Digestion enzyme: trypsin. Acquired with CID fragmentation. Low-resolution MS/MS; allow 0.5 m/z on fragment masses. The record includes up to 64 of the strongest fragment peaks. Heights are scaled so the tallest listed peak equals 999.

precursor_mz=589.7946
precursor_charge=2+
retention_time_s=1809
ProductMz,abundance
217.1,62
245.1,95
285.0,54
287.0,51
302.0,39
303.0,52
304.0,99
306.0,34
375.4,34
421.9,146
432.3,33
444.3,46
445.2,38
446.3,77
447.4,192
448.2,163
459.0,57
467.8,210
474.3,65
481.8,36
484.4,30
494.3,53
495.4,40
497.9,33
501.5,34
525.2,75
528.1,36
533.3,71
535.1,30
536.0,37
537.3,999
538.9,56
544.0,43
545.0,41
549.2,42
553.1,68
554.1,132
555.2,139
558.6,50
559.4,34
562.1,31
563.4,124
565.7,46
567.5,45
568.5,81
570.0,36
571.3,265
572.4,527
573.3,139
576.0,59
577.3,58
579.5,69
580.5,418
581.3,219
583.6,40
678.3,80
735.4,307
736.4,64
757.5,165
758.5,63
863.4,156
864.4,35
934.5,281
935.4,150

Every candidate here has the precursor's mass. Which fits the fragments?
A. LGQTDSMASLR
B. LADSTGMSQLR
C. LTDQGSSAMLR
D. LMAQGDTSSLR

LMAQGDTSSLR, labeled D. Match counts for b and y ions: 4 for A, 3 for B, 2 for C and 12 for D.

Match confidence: firm, 99%
Assignments: 217.1 = a2; 245.1 = b2; 467.8 = y9++; 533.3 = y10++; 563.4 = y5; 580.5 = p-H2O++; 678.3 = y6; 735.4 = y7; 736.4 = y7 isotope; 863.4 = y8; 864.4 = y8 isotope; 934.5 = y9; 935.4 = y9 isotope